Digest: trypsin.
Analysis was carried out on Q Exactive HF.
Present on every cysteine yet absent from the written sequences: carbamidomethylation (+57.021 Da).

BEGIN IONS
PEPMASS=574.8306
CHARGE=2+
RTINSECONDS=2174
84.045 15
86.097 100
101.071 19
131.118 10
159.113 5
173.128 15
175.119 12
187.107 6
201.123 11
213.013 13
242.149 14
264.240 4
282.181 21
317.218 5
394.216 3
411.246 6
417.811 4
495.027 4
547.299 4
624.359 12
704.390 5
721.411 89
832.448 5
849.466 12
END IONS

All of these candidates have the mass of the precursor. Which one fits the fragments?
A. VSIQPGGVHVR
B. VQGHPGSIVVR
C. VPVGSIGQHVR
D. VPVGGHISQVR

A, which is VSIQPGGVHVR.

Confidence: confident
Annotated peaks:
imm Q-NH3 84.05
imm L/I 86.10
imm Q 101.07
a2 159.11
internal SI-CO 173.13
y1 175.12
b2 187.11
internal SI 201.12
internal IQ 242.15
b3-H2O 282.18
y3-NH3 394.22
y3 411.25
internal PGGVHV 547.30
y6 624.36
y7-NH3 704.39
y7 721.41
y8-NH3 832.45
y8 849.47